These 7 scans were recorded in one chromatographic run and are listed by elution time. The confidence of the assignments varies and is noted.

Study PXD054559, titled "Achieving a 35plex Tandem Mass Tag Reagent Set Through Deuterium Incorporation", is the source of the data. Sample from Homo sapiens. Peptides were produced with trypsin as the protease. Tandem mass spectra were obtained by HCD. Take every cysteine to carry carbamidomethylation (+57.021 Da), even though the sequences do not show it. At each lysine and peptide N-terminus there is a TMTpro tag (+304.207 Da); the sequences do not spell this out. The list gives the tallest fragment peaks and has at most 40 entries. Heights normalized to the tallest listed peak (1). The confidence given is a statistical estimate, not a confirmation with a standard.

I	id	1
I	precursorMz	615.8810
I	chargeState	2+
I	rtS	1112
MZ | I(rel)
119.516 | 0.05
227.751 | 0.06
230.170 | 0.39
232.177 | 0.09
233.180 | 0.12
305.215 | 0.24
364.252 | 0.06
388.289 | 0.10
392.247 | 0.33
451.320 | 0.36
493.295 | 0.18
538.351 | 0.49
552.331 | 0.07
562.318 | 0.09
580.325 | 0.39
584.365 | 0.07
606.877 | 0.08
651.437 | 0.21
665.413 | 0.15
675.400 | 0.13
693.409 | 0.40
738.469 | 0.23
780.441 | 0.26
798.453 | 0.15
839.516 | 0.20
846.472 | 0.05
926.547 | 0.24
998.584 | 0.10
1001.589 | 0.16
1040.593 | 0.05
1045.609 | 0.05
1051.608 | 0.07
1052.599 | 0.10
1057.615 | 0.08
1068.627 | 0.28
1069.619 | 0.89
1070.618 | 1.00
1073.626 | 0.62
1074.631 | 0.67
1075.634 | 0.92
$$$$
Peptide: SSTLILHR (speculative, 25%)
Labelled peaks:
| m/z | ion |
|---|---|
| 538.351 | y4 |
| 651.437 | y5 |
| 839.516 | y7 |
| 392.247 | b1 |
| 580.325 | b3 |
| 693.409 | b4 |
| 562.318 | b3-H2O |
| 675.400 | b4-H2O |
| 364.252 | a1 |
| 552.331 | a3 |
| 606.877 | precursor-H2O 2+ |
| 305.215 | cleaved tag |

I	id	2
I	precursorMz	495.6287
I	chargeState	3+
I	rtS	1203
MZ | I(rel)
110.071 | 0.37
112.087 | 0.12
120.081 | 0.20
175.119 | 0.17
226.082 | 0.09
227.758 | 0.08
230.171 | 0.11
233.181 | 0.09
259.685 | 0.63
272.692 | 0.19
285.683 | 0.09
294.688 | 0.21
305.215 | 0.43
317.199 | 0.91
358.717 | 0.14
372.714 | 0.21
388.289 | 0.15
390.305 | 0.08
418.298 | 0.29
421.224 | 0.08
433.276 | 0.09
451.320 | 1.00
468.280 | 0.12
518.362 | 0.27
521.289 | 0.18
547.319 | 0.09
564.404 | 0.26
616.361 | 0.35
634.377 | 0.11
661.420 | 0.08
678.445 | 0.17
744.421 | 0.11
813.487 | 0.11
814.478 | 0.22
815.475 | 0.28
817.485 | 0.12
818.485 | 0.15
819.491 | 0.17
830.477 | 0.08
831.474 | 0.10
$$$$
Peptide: unknown

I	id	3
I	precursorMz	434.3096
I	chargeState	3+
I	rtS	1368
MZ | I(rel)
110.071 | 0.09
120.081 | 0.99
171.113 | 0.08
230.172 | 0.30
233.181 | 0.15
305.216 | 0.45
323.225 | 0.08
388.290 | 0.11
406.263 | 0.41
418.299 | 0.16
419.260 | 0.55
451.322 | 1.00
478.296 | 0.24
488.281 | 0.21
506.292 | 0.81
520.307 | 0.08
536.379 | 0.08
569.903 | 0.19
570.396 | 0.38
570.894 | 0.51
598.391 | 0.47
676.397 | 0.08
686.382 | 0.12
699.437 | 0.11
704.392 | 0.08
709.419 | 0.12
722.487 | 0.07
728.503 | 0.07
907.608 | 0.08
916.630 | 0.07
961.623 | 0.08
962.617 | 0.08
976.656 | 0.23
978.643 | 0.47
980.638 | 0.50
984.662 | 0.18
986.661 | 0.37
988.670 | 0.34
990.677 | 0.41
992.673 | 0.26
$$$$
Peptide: no reliable match

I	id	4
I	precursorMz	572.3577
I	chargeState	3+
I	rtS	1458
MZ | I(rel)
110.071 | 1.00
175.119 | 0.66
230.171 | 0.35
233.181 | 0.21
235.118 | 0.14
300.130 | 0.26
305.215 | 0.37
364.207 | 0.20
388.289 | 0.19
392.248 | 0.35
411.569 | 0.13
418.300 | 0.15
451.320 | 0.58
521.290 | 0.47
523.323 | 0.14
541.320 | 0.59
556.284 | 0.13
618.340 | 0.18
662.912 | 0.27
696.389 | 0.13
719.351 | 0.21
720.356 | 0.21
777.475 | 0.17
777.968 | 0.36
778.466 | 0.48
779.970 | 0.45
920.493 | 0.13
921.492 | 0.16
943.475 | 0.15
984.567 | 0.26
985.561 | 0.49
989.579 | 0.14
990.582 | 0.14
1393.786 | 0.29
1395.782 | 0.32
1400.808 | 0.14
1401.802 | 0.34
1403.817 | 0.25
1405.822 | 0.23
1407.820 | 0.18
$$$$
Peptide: SPDDLKK (tentative, 55%)
Labelled peaks:
| m/z | ion |
|---|---|
| 451.320 | y1 |
| 392.248 | b1 |
| 719.351 | b4 |
| 305.215 | cleaved tag |

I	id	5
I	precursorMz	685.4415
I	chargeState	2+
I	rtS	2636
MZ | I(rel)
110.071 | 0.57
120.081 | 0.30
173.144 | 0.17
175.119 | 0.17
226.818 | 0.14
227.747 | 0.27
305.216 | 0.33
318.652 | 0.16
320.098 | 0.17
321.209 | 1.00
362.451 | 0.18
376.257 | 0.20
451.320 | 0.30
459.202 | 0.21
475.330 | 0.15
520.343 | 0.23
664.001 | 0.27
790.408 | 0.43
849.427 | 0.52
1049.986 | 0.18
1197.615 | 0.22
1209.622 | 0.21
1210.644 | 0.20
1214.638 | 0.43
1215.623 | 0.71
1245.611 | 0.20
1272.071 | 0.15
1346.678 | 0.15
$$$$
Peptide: unidentified

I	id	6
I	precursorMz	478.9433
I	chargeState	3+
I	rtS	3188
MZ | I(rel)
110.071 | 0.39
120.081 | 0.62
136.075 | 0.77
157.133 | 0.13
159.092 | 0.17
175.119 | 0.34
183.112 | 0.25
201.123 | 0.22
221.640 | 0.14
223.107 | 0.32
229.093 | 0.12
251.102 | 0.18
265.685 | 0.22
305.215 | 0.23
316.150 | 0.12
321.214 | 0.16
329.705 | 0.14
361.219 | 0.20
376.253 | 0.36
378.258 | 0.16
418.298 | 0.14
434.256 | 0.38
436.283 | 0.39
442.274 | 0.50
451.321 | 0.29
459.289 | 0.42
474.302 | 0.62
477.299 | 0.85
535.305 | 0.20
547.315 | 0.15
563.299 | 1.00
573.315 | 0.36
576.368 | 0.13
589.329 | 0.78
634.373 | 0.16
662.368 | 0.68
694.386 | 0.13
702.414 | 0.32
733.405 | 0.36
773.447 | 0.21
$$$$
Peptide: EEVALDLSVR (firm, 99%)
PTMs: only the fixed ones
Monoisotopic mass: 1433.8050 Da
Error: +2.1 ppm
Labelled peaks:
| m/z | ion |
|---|---|
| 175.119 | y1 |
| 361.219 | y3 |
| 474.302 | y4 |
| 589.329 | y5 |
| 702.414 | y6 |
| 773.447 | y7 |
| 434.256 | b1 |
| 563.299 | b2 |
| 662.368 | b3 |
| 733.405 | b4 |
| 535.305 | a2 |
| 634.373 | a3 |
| 316.150 | internal DLS |
| 305.215 | cleaved tag |

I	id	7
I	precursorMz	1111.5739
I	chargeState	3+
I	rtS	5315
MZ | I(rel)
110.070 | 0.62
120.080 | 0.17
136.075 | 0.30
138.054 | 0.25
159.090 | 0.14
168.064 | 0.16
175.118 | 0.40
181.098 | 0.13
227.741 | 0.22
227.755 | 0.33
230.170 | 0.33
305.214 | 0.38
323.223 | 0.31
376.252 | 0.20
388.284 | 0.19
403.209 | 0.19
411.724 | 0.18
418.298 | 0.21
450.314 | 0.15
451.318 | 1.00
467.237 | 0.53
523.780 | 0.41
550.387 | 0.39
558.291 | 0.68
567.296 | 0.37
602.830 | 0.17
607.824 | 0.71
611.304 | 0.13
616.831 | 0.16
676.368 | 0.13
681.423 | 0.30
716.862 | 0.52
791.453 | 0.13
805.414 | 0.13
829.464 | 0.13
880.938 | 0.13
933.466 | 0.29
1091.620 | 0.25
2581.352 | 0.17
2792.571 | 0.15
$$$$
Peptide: no confident match